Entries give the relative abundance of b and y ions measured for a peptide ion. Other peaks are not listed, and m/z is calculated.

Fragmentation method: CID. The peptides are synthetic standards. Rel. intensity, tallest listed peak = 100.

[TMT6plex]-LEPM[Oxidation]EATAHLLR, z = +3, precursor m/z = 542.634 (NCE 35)
845.428  14 "b5"
781.468  29 "y7"
726.392  29 "b11++"
710.431  71 "y6"
669.850  29 "b10++"
613.308  29 "b9++"
609.383  43 "y5"
577.803  29 "y10++"
569.350  14 "b3"
538.346  43 "y4"
472.297  100 "b2"
401.287  29 "y3"
391.238  71 "y7++"
355.719  14 "y6++"
269.677  14 "y4++"

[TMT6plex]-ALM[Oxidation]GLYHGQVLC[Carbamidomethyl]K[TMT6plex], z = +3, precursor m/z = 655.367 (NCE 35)
1031.555  5 "b7"
933.539  47 "y6"
894.496  37 "b6"
876.517  16 "y5"
832.447  11 "y12++"
794.912  11 "b12++"
775.905  26 "y11++"
748.459  42 "y4"
731.432  21 "b5"
714.897  32 "b11++"
658.355  11 "b10++"
618.348  11 "b4"
617.334  11 "y8++"
608.821  100 "b9++"
544.792  32 "b8++"
536.306  74 "y2"
535.803  21 "y7++"
516.281  32 "b7++"
376.276  26 "y1"
301.207  5 "b1"

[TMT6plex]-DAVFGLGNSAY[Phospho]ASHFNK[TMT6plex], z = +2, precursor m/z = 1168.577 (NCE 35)
1991.958  31 "y16"
1960.879  16 "b16"
1920.921  7 "y15"
1846.836  20 "b15"
1821.852  32 "y14"
1699.768  7 "b14"
1674.784  49 "y13"
1617.762  23 "y12"
1562.709  6 "b13"
1504.678  81 "y11"
1475.677  29 "b12"
1447.657  31 "y10"
1404.640  22 "b11"
1333.614  43 "y9"
1246.582  32 "y8"
1175.545  10 "y7"
1090.573  93 "b9"
1003.541  94 "b8"
996.483  100 "y16++"
980.943  43 "b16++"
960.964  7 "y15++"
932.515  70 "y6"
923.922  11 "b15++"
911.430  25 "y14++"
889.498  63 "b7"
861.478  62 "y5"
850.388  10 "b14++"
837.896  9 "y13++"
832.477  98 "b6"
809.385  8 "y12++"
774.446  62 "y4"
752.843  18 "y11++"
724.332  5 "y10++"
719.393  67 "b5"
662.371  93 "b4"
637.387  52 "y3"
623.795  4 "y8++"
515.303  99 "b3"
490.319  40 "y2"
416.234  55 "b2"
376.276  46 "y1"
345.197  57 "b1"

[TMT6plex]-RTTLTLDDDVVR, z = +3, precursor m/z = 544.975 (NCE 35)
932.468  5 "y8"
831.421  6 "y7"
802.498  2 "b5"
729.904  13 "b11++"
718.337  15 "y6"
701.451  3 "b4"
680.370  27 "b10++"
630.835  100 "b9++"
603.310  19 "y5"
588.367  3 "b3"
573.804  18 "y10++"
573.322  22 "b8++"
523.280  8 "y9++"
515.808  29 "b7++"
488.283  53 "y4"
487.319  3 "b2"
466.738  7 "y8++"
458.295  6 "b6++"
416.214  1 "y7++"
401.753  6 "b5++"
386.271  1 "b1"
373.256  25 "y3"
359.672  1 "y6++"
351.229  2 "b4++"
294.687  2 "b3++"
274.187  2 "y2"
187.132  1 "y3++"
175.119  6 "y1"

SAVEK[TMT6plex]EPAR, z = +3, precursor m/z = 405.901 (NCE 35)
564.832  2 "y8++"
529.314  100 "y7++"
521.293  7 "b8++"
485.774  3 "b7++"
479.780  57 "y6++"
472.251  23 "y4"
437.248  25 "b6++"
415.258  18 "y5++"
387.187  11 "b4"
372.726  19 "b5++"
343.209  29 "y3"
258.145  7 "b3"
246.156  1 "y2"
175.119  7 "y1"
159.076  9 "b2"

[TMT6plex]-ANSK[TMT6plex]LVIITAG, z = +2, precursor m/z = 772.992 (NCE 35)
1297.861  3 "b8"
1244.778  1 "y10"
1184.777  4 "b7"
1071.693  5 "b6"
972.624  2 "b5"
859.540  1 "b4"
735.476  26 "b10++"
699.958  77 "b9++"
686.445  4 "y7"
649.434  100 "b8++"
592.892  100 "b7++"
536.350  39 "b6++"
522.355  7 "y8++"
486.816  12 "b5++"

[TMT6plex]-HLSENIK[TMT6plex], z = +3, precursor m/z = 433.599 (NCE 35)
810.431  10 "b5"
732.445  2 "y4"
696.388  9 "b4"
603.403  15 "y3"
567.345  8 "b3"
489.360  18 "y2"
480.313  9 "b2"
466.784  1 "y6++"
462.261  42 "b6++"
410.242  3 "y5++"
405.719  71 "b5++"
376.276  100 "y1"
367.229  10 "b1"
366.726  2 "y4++"
348.698  23 "b4++"
302.205  3 "y3++"
284.176  13 "b3++"
245.184  2 "y2++"
240.660  2 "b2++"

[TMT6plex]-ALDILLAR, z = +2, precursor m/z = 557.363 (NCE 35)
939.608  16 "b7"
868.570  20 "b6"
813.519  12 "y7"
755.486  38 "b5"
700.435  8 "y6"
642.402  18 "b4"
585.408  95 "y5"
529.318  100 "b3"
472.324  3 "y4"
414.291  6 "b2"
359.240  2 "y3"
301.207  7 "b1"
246.156  2 "y2"
175.119  8 "y1"

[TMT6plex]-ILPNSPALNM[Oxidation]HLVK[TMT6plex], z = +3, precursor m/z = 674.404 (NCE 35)
1296.718  6 "b10"
1149.683  12 "b9"
1035.640  19 "b8"
986.565  6 "y6"
922.556  31 "b7"
872.523  6 "y5"
839.979  19 "y13++"
823.469  38 "b13++"
783.437  38 "y12++"
773.934  62 "b12++"
754.466  25 "b5"
725.487  38 "y4"
717.392  44 "b11++"
634.373  19 "y9++"
588.428  62 "y3"
550.328  12 "y7++"
493.786  12 "y6++"
475.344  100 "y2"
456.338  38 "b2"
436.765  6 "y5++"
376.276  50 "y1"
363.247  19 "y4++"
343.254  19 "b1"

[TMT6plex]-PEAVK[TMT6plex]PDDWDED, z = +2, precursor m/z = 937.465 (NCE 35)
1418.664  6 "y10"
1347.627  3 "y9"
1310.736  2 "b8"
1248.558  7 "y8"
1195.709  2 "b7"
983.629  20 "b5"
891.300  15 "y7"
870.946  32 "b11++"
806.425  100 "b10++"
774.357  1 "y11++"
748.911  7 "b9++"
679.221  1 "y5"
655.871  79 "b8++"
626.371  10 "b4"
598.358  72 "b7++"
527.303  10 "b3"
456.266  12 "b2"

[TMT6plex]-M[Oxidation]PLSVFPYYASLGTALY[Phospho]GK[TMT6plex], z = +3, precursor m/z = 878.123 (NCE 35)
1615.797  3 "y12"
1614.844  4 "b12"
1501.760  2 "b11"
1414.728  7 "b10"
1343.691  5 "b9"
1218.633  2 "y9"
1180.627  8 "b8"
1131.601  2 "y8"
1080.055  2 "y17++"
1023.513  2 "y16++"
1018.517  13 "y7"
1017.564  2 "b7"
979.997  8 "y15++"
961.496  8 "y6"
930.463  2 "y14++"
920.511  20 "b6"
860.448  58 "y5"
856.929  100 "y13++"
808.402  10 "y12++"
789.411  43 "y4"
773.443  16 "b5"
726.870  3 "y11++"
676.327  39 "y3"
674.374  4 "b4"
645.339  3 "y10++"
609.820  2 "y9++"
587.342  6 "b3"
566.304  3 "y8++"
509.762  2 "y7++"
481.251  1 "y6++"
474.258  5 "b2"
433.297  30 "y2"
430.728  11 "y5++"
377.206  6 "b1"
376.276  16 "y1"